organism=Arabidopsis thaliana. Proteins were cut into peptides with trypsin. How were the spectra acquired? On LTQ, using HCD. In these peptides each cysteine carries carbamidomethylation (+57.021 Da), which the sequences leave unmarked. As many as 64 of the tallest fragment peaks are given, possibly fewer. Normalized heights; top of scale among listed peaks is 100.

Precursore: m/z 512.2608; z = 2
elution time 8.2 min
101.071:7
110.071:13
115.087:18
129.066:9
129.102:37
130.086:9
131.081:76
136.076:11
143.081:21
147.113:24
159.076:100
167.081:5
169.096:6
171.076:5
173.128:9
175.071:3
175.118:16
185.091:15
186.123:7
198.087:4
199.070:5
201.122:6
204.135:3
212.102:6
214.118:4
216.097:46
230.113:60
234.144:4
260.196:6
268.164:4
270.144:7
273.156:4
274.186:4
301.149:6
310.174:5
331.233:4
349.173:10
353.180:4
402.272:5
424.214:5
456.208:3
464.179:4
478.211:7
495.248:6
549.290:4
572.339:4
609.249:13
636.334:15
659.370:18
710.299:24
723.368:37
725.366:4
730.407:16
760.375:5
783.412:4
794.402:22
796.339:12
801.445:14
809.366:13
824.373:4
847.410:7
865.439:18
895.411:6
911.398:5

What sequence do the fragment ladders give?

In neutral form, the 2+ precursor at m/z 512.2608 has a mass of 1022.507 Da.

Series: y; read from: C-terminus; start: water plus a proton (19.018):
y1 147.113: +128.095 = K
y2 260.196: +113.083 = L/I
y3 331.233: +71.037 = A
y4 402.272: +71.039 = A
y6 636.334: +234.062 = a mass that would fit M(+15.99) + S
y7 723.368: +87.034 = S
y8 794.402: +71.034 = A
y9 865.439: +71.037 = A
Going from the last y ion to the whole peptide (MH+): 158.08 = a mass that would fit A + S, or G + T

Series: b; read from: N-terminus; start: a proton (1.007):
b2 159.076: +158.069 = a mass that would fit A + S, or G + T
b3 230.113: +71.037 = A
b4 301.149: +71.036 = A

These steps get as far as [158.069]AAS[234.062]AALK, leaving the gaps open. L is written for L/I.

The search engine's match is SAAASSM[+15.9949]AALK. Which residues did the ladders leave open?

- SA: calculated 158.069, observed 158.069
- SM[+15.9949]: calculated 234.067, observed 234.062
Its calculated mass is 1022.507 Da, and the precursor gives 1022.507.

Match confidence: 0.99
Annotation: 115.087 = internal AA-CO, 129.102 = y1-H2O, 130.086 = y1-NH3, 131.081 = a2, 143.081 = internal AA, 147.113 = y1, 159.076 = b2, 175.071 = internal SS, 212.102 = b3-H2O, 214.118 = internal AAA, 230.113 = b3, 260.196 = y2, 273.156 = a4, 301.149 = b4, 331.233 = y3, 353.180 = y7-H2O 2+, 402.272 = y4, 424.214 = y9-H2O 2+, 572.339 = y6-CH4SO, 636.334 = y6, 659.370 = y7-CH4SO, 723.368 = y7, 730.407 = y8-CH4SO, 794.402 = y8, 801.445 = y9-CH4SO, 865.439 = y9